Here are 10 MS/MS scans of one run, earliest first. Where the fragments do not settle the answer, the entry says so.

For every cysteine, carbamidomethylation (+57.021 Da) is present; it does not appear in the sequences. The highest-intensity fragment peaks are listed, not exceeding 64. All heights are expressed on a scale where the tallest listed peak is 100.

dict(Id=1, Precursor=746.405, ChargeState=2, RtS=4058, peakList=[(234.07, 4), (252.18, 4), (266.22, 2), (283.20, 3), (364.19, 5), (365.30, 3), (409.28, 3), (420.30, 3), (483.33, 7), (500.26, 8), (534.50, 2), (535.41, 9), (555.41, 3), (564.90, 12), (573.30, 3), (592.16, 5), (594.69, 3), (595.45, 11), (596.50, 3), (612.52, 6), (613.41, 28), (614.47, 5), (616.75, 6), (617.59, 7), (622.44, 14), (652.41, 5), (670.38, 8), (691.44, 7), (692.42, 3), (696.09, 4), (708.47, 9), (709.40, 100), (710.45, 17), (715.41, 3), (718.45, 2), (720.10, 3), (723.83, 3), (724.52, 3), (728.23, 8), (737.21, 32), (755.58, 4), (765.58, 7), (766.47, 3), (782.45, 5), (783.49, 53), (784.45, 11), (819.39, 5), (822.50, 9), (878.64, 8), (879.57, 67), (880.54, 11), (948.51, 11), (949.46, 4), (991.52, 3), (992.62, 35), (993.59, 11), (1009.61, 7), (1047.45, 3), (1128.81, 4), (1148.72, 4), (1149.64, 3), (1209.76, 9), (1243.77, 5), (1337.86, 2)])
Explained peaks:
ion	m/z
y2+ +QK(+8)	283.20
y6+	709.40
y7+ +I	822.50
y8+ +G	879.57
y9+ +L	992.62
y10+ +K(+8)	1128.81
y10++	564.90
y11+ +D	1243.77
y11++	622.44
y12++ +F	696.09
b3+ +TFD	364.19
b4+ +K(+8)	500.26
b5+ +L	613.41
b6+ +G	670.38
b7+ +I	783.49
b9+ +PE	1009.61
b11+ +AE	1209.76
b12+ +Q	1337.86
y2-NH3+	266.22
y6-H2O+	691.44
b5-H2O+	595.45
b6-H2O+	652.41
b7-H2O+	765.58
b9-H2O+	991.52
a7+	755.58
precursor-H2O++	737.21
b5+ isotope	614.47
y6+ isotope	710.45
b7+ isotope	784.45
y9+ isotope	993.59
Assignment: TFDK(+8)LGIPEAEQK(+8)
How sure: 0.99

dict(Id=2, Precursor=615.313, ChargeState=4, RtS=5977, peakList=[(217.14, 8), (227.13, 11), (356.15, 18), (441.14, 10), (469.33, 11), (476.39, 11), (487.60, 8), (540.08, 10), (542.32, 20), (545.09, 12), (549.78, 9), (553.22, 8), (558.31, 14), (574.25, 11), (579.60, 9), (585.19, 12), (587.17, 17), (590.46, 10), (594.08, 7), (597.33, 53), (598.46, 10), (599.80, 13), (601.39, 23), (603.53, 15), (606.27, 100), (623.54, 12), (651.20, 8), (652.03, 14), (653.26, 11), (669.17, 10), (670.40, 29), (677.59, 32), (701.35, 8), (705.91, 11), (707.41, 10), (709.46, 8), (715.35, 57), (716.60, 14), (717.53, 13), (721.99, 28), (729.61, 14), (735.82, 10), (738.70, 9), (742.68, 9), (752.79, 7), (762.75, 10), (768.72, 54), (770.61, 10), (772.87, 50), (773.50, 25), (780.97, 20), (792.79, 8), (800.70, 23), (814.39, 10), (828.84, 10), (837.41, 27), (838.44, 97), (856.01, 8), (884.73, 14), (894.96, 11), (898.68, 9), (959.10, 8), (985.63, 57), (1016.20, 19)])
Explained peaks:
ion	m/z
y4+	542.32
y5+ +Q	670.40
y12++	742.68
b9++	545.09
b10++ +L	601.39
b11++ +T	652.03
b12++ +E	716.60
b13++ +E	780.97
b14++ +D	838.44
b15++ +I	894.96
b15+++	597.33
b16++ +Q	959.10
b17++ +N	1016.20
b18+++ +I	715.35
b19+++ +C	768.72
b5-NH3+	594.08
Assignment: MHNDLK(+8)EVLLTEEDIQNICK(+8)
How sure: 0.99

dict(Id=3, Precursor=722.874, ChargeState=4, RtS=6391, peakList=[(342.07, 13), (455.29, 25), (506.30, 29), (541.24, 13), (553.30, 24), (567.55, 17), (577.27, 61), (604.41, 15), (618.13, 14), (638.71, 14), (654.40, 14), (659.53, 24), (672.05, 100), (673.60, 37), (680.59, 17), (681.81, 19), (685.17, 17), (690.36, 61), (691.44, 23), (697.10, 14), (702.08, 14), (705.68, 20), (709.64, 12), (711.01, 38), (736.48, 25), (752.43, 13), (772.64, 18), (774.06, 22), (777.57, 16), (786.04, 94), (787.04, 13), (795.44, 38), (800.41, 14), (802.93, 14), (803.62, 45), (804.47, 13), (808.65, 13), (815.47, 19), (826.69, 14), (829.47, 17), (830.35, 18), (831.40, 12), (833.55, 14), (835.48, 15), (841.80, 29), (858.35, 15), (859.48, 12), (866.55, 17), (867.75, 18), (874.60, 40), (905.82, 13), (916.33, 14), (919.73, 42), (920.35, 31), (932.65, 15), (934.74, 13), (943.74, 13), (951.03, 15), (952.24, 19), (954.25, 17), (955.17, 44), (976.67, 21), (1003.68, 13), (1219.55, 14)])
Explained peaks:
ion	m/z
y13++	672.05
y14++ +E	736.48
y15++ +V	786.04
y16++ +V	835.48
b11+	1219.55
b13++ +VV	709.64
b14++ +E	774.06
Assignment: SLEEGQAVEFEVVEGDR(+10)GPQAANVVK(+8)L
How sure: 0.85
Alternatives: something unlisted, 0.15

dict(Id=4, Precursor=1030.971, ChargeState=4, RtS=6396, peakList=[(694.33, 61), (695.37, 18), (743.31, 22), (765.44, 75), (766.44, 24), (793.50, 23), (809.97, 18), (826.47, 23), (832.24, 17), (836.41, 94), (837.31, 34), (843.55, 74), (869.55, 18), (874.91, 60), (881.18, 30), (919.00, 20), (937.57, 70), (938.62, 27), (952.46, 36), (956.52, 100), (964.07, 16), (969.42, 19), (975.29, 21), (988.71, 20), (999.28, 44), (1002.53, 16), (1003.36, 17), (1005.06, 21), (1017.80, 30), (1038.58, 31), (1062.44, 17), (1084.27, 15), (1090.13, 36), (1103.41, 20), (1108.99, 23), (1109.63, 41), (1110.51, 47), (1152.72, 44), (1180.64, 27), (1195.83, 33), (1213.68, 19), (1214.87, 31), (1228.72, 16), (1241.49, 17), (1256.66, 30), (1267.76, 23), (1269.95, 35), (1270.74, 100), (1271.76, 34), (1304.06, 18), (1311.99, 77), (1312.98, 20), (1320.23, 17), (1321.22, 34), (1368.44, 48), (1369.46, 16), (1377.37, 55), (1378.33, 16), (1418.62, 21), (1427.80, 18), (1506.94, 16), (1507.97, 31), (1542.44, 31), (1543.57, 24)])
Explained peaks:
ion	m/z
y5+	694.33
y6+ +A	765.44
y7+ +A	836.41
y8+ +T	937.57
y9+ +T	1038.58
y10+ +A	1109.63
y11+ +A	1180.64
y12+ +S	1267.76
y19++	1017.80
b12+	1256.66
b21++	1213.68
b22++ +I	1269.95
b23+++ +T	881.18
b24++ +I	1377.37
b25++ +T	1427.80
b25+++	952.46
b27++ +SA	1506.94
b27+++	1005.06
b28++ +A	1542.44
b29+++ +T	1062.44
y5+ isotope	695.37
y6+ isotope	766.44
y7+ isotope	837.31
y8+ isotope	938.62
Assignment: IGETHEGASQMDWMEQEQDR(+10)GITITSAATTAAWEGHR(+10)
How sure: 0.90

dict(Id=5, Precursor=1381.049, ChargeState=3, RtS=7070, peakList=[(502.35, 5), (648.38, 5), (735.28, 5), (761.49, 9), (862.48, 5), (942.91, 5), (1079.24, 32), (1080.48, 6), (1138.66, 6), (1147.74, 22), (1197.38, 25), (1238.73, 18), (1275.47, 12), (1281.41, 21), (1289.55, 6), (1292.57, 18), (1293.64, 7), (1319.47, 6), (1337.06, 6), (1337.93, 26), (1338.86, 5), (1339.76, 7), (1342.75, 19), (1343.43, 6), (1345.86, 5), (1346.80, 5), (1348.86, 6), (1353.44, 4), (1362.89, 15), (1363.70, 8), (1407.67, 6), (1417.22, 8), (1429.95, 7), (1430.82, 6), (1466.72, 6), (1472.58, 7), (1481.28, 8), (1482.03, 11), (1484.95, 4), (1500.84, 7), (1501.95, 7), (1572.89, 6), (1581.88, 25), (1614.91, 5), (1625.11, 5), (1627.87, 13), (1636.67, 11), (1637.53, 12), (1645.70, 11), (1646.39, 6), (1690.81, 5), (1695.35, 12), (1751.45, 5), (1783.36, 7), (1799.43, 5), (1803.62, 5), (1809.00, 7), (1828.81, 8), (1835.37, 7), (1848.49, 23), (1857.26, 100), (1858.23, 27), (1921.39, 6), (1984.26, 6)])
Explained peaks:
ion	m/z
y6+	648.38
y7+ +L	761.49
y15+	1614.91
y21++	1079.24
y23++ +VH	1197.38
y25++ +AL	1289.55
y28++ +GTP	1417.22
y29++ +E	1482.03
y32++ +QSI	1645.70
y33++ +V	1695.35
y35++ +NL	1809.00
y36++ +P	1857.26
y36+++	1238.73
y37++ +K	1921.39
y39+++ +AI	1342.75
b14+	1466.72
b33++	1690.81
y31-H2O++	1572.89
y32-H2O++	1636.67
y36-H2O++	1848.49
b13-NH3+	1348.86
y12-H2O+ or y37-H2O+++	1275.47
y37+++ or y25-NH3++	1281.41
y26++ or a13+	1337.93
y31++ or b31-H2O++	1581.88
Assignment: DAIKPNLVQSIEGTPALVHGGPFANIAHGCN(deam)SILATETAR
How sure: 0.40
Alternatives: DAIKPNLVQSIEGTPALVHGGPFAN(deam)IAHGCNSILATETAR, 0.35; something unlisted, 0.25

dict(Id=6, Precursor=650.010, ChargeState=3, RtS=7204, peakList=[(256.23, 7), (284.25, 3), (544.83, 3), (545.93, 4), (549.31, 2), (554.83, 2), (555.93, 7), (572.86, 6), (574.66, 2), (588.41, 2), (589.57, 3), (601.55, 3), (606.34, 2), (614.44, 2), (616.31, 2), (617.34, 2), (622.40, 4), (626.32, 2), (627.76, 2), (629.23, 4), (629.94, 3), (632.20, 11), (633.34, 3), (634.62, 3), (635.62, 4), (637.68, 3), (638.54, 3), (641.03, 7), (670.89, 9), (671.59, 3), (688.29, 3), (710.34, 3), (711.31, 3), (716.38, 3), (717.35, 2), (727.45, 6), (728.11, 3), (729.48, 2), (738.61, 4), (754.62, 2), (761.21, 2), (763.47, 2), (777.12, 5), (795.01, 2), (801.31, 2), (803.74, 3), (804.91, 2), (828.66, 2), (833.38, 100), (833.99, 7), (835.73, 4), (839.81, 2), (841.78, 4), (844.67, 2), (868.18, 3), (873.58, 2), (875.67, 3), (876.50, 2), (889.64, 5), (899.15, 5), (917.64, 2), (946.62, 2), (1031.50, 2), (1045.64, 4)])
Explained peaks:
ion	m/z
y2+ +TK(+8)	256.23
y5+ +TFL	617.34
y9+	1031.50
y16++	795.01
Assignment: LFVIGGGDSAVEEGTFLTK(+8)
How sure: 0.80
Alternatives: something unlisted, 0.20

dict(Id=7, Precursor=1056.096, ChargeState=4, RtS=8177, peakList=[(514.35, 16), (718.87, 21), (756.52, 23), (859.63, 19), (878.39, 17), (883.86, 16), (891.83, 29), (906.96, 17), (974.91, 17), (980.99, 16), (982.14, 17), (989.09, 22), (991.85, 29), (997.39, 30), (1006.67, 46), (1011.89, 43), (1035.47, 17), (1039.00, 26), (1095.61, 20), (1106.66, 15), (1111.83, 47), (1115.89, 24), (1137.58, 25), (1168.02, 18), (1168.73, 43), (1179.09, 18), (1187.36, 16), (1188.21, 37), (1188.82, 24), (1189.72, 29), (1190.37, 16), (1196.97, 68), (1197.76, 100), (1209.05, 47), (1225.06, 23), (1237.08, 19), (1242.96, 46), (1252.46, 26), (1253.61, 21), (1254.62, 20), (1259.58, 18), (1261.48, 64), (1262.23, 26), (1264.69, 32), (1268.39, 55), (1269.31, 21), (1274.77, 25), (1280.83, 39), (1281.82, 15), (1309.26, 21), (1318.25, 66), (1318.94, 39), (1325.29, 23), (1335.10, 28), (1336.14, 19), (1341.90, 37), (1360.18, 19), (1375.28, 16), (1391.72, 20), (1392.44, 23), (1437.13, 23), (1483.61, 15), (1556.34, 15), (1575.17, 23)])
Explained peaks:
ion	m/z
y7+	859.63
y12++	718.87
y19++	1111.83
y20++ +L	1168.02
y21++ +L	1225.06
y22++ +S	1268.39
y24++ +AI	1360.18
y27+++ +PDT	1011.89
y29+++ +K(+8)D	1095.61
y33+++	1209.05
y34+++ +T	1242.96
y35+++ +L	1280.83
y36+++ +I	1318.25
y37+++ +A	1341.90
b12+	1189.72
b30++	1556.34
b36+++	1264.69
b37+++ +Y	1318.94
b26+++ or y15++	891.83
Assignment: VVAILTGNGLK(+8)DPDTAISLLDNPIK(+8)PLPNDK(+8)DSIIDYIK(+8)
How sure: 0.99

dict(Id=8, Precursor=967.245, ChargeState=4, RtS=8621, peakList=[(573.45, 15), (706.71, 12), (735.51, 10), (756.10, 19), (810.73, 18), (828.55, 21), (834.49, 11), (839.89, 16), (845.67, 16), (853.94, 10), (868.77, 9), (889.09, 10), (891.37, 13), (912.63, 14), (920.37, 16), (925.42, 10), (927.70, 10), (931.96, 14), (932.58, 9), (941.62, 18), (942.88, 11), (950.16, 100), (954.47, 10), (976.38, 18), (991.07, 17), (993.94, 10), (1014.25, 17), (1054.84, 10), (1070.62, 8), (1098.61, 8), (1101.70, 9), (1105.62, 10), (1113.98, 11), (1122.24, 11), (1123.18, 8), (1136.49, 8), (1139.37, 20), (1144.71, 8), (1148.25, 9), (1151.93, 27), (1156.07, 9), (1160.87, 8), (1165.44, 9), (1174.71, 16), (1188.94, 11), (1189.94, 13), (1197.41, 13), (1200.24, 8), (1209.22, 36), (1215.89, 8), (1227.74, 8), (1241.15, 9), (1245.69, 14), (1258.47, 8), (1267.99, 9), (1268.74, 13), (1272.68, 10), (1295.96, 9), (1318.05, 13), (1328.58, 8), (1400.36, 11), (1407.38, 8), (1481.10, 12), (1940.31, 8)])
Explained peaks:
ion	m/z
y8+	828.55
y9+ +L	941.62
y10+ +I	1054.84
y34+++	1209.22
b18++	925.42
b22++	1139.37
b24++ +QE	1267.99
b10-H2O+	1105.62
y23++ or b24-H2O++	1258.47
Assignment: QLPVPMMNIVNGGSHSDAPIAFQEFMILPVGATTFK(+8)
How sure: 0.90

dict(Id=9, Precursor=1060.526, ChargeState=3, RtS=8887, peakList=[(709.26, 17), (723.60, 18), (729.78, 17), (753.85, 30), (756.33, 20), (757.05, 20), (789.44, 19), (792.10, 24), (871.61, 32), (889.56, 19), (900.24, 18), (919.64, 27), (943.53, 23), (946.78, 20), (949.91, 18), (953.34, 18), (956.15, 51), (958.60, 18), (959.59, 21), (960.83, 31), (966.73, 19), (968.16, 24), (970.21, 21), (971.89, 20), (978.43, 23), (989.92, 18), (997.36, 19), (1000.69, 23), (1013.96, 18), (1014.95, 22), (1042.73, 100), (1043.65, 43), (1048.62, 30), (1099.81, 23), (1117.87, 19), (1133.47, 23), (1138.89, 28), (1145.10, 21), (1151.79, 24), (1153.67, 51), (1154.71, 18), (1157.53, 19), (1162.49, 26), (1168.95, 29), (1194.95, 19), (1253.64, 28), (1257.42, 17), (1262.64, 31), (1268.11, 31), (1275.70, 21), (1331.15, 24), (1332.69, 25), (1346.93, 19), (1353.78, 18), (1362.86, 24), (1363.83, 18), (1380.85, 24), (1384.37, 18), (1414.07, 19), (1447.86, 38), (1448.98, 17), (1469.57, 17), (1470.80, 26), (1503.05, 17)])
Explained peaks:
ion	m/z
y8+	943.53
y10+ +PI	1153.67
b13++	756.33
b17++	978.43
b18++ +A	1013.96
b25++	1384.37
b21++ or y21++	1162.49
y12+ or y24++	1353.78
y10+ isotope	1154.71
Assignment: DMVQNHMLQMVALLAMEAPISLNSEDIR(+10)
How sure: 0.25
Alternatives: something unlisted, 0.75

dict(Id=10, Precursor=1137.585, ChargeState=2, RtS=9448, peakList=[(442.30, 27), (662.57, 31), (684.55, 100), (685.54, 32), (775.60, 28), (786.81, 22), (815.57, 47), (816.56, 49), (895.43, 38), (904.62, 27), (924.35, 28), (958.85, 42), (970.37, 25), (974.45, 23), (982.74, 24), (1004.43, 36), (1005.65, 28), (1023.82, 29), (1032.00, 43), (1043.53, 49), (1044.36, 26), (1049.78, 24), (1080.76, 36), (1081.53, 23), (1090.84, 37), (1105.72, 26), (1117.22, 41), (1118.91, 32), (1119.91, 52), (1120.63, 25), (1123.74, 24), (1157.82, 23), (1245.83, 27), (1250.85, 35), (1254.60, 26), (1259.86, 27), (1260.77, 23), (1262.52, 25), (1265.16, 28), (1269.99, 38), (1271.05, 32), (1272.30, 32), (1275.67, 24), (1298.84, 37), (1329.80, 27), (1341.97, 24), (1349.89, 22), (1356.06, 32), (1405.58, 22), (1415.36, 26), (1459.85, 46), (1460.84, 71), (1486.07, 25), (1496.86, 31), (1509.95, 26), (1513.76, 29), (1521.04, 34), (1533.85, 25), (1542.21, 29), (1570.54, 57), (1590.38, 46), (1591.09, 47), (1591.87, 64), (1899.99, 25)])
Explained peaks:
ion	m/z
y6+	684.55
y7+ +M	815.57
y9+ +N(deam)I	1043.53
y10+ +N	1157.82
y12+ +AI	1341.97
b9+	1004.43
b13+	1459.85
b17+	1899.99
b12-NH3+	1329.80
y6+ isotope	685.54
y9+ isotope	1044.36
Assignment: DALEVFEEAINN(deam)IMPVLEVK
How sure: 0.80
Alternatives: DALEVFEEAIN(deam)NIMPVLEVK, 0.05; something unlisted, 0.15

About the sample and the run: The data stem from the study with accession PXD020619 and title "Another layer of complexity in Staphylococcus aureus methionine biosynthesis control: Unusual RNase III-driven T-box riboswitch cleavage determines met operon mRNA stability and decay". The analysed material came from Staphylococcus aureus subsp. aureus str. Newman. Proteolysis was carried out with trypsin. Acquired with CID fragmentation. Low-resolution MS/MS; allow 0.5 m/z on fragment masses.